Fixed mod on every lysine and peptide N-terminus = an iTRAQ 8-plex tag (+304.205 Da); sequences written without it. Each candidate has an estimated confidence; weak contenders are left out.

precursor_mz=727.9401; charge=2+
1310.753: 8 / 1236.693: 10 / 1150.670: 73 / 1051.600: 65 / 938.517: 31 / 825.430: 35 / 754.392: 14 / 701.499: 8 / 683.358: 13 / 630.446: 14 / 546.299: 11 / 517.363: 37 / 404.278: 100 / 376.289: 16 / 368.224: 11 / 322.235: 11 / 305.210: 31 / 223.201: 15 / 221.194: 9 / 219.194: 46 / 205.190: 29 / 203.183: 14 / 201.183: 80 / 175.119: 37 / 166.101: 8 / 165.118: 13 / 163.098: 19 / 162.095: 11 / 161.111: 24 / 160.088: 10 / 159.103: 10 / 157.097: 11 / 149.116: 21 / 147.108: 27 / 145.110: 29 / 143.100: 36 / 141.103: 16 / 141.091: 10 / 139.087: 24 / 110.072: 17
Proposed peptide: VLIAAHGNSLR
P(correct): 80%
Alternatives: VIIAAHGNSLR (15%)
These differ only by I and L, which have the same mass.
Measured neutral mass: 1453.866 Da
Ion assignments, taking the likeliest candidate: y1 +R = 175.12; y5 = 546.30; y6 +H = 683.36; y7 +A = 754.39; y8 +A = 825.43; y9 +I = 938.52; y10 +L = 1051.60; b1 +V = 404.28; b2 +L = 517.36; b3 +I = 630.45; a1 = 376.29; imm. H = 110.07; whole tag = 305.21

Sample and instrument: Species: Acanthochromis polyacanthus. Experimental condition: material: whole brain; time: juvenile, 5 weeks old; extract: protein, tryptic peptides, SCX fractionated; mixed channels: control and elevated CO2 (short-term, long-term, inter-generational) for sensitive and tolerant parental phenotypes. Enzymatic digestion was performed using trypsin. Note that the instrument was Q Exactive HF.